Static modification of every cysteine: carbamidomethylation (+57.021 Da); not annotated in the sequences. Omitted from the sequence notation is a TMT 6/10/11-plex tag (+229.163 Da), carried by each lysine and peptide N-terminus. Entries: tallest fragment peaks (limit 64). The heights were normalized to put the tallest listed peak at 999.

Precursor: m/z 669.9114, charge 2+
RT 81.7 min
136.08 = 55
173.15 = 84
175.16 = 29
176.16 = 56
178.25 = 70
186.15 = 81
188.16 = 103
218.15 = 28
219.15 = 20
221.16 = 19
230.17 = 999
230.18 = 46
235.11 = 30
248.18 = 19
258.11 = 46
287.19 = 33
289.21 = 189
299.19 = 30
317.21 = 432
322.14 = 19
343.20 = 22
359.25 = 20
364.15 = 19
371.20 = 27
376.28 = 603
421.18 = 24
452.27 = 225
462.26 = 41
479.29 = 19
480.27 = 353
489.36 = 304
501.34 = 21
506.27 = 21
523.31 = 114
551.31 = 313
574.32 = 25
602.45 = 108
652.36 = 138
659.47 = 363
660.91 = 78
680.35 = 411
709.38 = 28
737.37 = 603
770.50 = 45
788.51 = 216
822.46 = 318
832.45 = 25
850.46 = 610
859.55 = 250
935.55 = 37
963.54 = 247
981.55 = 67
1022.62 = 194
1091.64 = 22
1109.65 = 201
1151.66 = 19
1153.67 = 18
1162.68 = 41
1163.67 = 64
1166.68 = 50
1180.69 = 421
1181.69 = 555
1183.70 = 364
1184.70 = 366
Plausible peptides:
- SYAEGLIK: secure, 99%
PTMs: only the fixed ones
Theoretical neutral mass: 1337.7960 Da
Precursor error: +9.1 ppm
Intensity explained: 72%
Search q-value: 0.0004
Protein: ABC transporter related (Dhaf_2258, B8FSS8)
Species: Desulfitobacterium hafniense
Order not shown by the fragments: none
Assigned peaks: 230.17 = tag ion; 850.46 = b6; 737.37 = b5; 376.28 = y1; 317.21 = b1; 680.35 = b4; 659.47 = y4; 480.27 = b2; 822.46 = a6; 551.31 = b3; 489.36 = y2; 859.55 = y6; 963.54 = b7; 452.27 = a2; 788.51 = y5; 1022.62 = y7; 289.21 = a1; 652.36 = a4; 523.31 = a3; 602.45 = y3; 660.91 = precursor-18(2+); 136.08 = Imm-Y; 258.11 = int AEG; 770.50 = y5-18; 462.26 = b2-18; 935.55 = a7; 235.11 = int YA; 709.38 = a5; 371.20 = int AEGL; 832.45 = b6-18; 421.18 = int YAEG; 359.25 = y1-17; 364.15 = int YAE

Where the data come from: The sample was prepared from Desulfitobacterium hafniense DCB-2. Sample conditions: strain: DCB-2; material: cells; extract: OFF-Gel peptide fraction; fraction: 06. Protease used: trypsin. For these measurements the instrument was Orbitrap Fusion Lumos and fragmentation was done by HCD.